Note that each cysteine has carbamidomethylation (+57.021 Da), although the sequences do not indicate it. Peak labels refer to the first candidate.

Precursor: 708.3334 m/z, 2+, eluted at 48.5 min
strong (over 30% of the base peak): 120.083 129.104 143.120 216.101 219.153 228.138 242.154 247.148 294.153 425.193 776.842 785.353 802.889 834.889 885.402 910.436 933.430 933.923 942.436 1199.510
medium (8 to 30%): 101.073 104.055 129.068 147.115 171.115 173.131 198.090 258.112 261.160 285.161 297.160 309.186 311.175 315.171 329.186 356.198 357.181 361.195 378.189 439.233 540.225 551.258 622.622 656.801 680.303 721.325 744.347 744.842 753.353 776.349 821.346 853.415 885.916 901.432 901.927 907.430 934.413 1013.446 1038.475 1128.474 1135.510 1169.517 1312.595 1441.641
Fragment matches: {"147.115": "y1", "551.258": "y5", "680.303": "y6", "907.430": "y8", "1038.475": "y9", "1169.517": "y10", "247.148": "b2", "378.189": "b3", "129.104": "y1-H2O", "329.186": "y3-H2O", "219.153": "a2", "104.055": "Imm-M", "120.083": "Imm-F"}
Ranking: {"FVMMNIEGM(ox)EAK": 0.99}
Molecular formula: C60H98N14O19S3
Calculated monoisotopic mass: 1414.6295 Da
Intensity explained: 21%
Cleavages seen: 6 of 11
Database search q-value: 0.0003
Species: Brochothrix thermosphacta
Neutral mass: 1414.652 Da
Probable co-eluting peptide: AGINTVQELADKSEEDMM(ox)K/3 at m/z 709.01, with b2 129.068, b3 242.154, y2 294.153, b4 356.198, y3 425.193, y4 540.225, y8 1013.446, y9 1128.474, y10 1199.510, y11 1312.595, y12 1441.641

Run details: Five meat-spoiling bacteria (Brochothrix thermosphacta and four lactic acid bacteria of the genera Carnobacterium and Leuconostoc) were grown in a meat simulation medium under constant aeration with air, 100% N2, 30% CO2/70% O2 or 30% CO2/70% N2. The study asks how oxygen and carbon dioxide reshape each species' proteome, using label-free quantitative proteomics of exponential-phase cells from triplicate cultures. Sample conditions: material: bacterial cells; medium: meat simulation medium; time: exponential growth phase. Proteolytic enzyme: trypsin. Data were collected with HCD fragmentation on Q Exactive HF-X.